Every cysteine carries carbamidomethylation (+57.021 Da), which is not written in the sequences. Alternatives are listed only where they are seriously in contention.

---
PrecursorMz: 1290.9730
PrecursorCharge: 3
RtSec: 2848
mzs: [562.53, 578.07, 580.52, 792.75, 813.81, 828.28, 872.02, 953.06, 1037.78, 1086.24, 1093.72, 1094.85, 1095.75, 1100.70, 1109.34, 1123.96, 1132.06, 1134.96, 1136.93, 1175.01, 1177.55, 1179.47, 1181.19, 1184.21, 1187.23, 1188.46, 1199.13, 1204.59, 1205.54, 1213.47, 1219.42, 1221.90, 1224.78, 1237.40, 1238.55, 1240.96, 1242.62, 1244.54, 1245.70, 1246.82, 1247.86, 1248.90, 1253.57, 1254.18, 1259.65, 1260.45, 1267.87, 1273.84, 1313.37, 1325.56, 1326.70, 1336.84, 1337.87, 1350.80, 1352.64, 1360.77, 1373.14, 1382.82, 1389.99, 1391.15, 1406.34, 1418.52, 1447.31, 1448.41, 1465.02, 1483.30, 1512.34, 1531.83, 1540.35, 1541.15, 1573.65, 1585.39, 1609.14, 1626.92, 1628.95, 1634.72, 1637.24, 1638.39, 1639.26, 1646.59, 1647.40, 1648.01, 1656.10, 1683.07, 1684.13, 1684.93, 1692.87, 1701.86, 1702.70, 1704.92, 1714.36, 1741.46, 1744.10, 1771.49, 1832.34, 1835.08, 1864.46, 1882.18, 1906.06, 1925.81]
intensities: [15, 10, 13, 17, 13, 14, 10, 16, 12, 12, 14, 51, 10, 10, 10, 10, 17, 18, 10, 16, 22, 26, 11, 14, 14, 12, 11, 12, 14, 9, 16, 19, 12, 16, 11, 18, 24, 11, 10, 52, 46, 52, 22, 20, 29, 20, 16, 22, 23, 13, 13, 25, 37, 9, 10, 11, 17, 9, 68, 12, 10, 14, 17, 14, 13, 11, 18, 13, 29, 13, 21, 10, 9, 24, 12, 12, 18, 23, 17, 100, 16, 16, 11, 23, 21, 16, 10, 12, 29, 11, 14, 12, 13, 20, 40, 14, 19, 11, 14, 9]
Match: IPLKQPDWDKDQ(deam)FAPSVYDENHPIGEIYQDIAK 0.45; alternatively IPLKQPDWDKDQFAPSVYDEN(deam)HPIGEIYQDIAK 0.15; alternatively IPLKQPDWDKDQFAPSVYDENHPIGEIYQ(deam)DIAK 0.05
Marked peaks (best match): y28++ 1646.59, y24++ 1389.99, y11 1246.82, y19++ 1094.85, y11 isotope 1247.86, y26++ 1540.35, b11 1336.84, y14 1626.92, b22++ 1313.37, b10 1221.90, y16++ 953.06, b5-H2O 562.53, b24++ 1418.52, b9 1093.72, b5 580.52

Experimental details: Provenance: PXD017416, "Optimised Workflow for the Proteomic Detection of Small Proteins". The sample analysed here came from Bacillus subtilis subsp. subtilis str. 168. Sample conditions: strain: 168 trp+; material: cells (intracellular proteins); extract: Arg-C digest; method: LTQ Orbitrap Elite, CID. Dissociation method: CID. Expect fragment mass errors of up to 0.5 m/z.